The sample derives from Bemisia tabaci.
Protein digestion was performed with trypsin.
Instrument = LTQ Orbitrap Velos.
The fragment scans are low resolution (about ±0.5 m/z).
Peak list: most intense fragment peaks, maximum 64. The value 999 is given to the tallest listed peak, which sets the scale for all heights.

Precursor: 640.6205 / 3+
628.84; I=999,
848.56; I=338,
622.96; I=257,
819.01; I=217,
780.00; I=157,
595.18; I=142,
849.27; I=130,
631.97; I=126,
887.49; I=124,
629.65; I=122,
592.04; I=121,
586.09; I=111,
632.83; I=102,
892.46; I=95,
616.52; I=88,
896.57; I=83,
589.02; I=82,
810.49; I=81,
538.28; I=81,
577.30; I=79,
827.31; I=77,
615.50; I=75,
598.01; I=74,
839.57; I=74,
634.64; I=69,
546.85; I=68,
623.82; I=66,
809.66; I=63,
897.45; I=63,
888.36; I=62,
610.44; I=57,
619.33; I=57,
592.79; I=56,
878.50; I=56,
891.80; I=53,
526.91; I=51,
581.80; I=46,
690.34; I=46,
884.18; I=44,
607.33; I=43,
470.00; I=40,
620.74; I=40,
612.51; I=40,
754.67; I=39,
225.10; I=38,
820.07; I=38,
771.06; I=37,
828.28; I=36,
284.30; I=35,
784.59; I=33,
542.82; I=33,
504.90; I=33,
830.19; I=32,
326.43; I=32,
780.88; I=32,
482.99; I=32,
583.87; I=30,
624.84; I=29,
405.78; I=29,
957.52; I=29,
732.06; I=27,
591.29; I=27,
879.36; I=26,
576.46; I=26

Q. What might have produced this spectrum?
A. HSHAQEHEHSQAQEHK
Reliability: high, 99%

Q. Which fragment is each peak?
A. b2 = 225.10, y2 = 284.30, b9-H2O^2 or y9-H2O^2 = 538.28, b15^3 = 592.04, y15^3 or y5-NH3 = 595.18, y13^2 = 780.00, b14^2 = 819.01, y14^2 = 848.56, b15^2 = 887.49